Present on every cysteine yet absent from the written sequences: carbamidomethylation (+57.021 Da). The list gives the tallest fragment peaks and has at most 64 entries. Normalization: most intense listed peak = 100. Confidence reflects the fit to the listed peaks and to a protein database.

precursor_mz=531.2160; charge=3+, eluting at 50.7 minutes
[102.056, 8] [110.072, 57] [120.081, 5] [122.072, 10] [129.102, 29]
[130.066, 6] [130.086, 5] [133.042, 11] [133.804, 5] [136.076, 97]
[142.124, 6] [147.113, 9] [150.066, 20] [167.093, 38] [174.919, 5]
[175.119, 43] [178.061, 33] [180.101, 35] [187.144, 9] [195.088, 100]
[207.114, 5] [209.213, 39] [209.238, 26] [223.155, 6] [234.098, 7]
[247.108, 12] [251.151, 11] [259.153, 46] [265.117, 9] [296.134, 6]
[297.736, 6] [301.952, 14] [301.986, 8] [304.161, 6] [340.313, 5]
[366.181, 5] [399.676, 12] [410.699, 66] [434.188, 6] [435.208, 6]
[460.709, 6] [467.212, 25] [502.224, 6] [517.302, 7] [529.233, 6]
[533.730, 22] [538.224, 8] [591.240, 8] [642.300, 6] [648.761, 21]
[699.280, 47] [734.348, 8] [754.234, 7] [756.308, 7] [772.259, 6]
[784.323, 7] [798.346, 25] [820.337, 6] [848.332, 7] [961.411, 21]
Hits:
  GHTDDMDMGDWRR - 0.99
Formula: C63H94N22O23S2
Mass error: -2.6 ppm
Matched intensity: 44%
Residues whose order the peaks leave open: G1-H2, M6-D7, M8-D10, W11-R12
Matched peaks: [(175.119, "y1"), (517.302, "y3"), (259.153, "y3^2"), (410.699, "y6^2"), (533.730, "y8^2"), (591.240, "y9^2"), (648.761, "y10^2"), (699.280, "y11^2"), (195.088, "b2"), (296.134, "b3"), (772.259, "b7"), (754.234, "b7-18"), (167.093, "a2"), (110.072, "H immonium")]

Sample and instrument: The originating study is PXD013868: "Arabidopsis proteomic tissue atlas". Sample: Arabidopsis thaliana. Sample conditions: strain: Columbia-0; genotype: wild type. Digestion enzyme: trypsin. For these measurements the instrument was Q Exactive HF and fragmentation was done by HCD.